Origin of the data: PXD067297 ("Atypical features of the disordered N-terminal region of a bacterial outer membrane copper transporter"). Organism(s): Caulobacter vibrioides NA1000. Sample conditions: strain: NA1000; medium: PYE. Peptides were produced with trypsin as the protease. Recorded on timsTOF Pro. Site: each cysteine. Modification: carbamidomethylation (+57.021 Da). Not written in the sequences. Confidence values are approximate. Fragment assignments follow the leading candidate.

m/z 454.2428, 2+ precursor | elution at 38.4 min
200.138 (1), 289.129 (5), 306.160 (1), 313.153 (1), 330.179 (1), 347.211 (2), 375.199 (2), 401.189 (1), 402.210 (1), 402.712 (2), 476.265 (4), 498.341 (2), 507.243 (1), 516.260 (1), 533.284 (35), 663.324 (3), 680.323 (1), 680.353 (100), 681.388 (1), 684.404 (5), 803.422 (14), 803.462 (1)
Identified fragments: 533.284 (y4), 680.353 (y5 +F), 375.199 (b4), 402.210 (y3-NH3), 516.260 (y4-NH3), 663.324 (y5-NH3), 200.138 (a3), 347.211 (a4)
Match: AVGFNMLR
Assignment confidence: 0.80
Measured neutral mass: 906.471 Da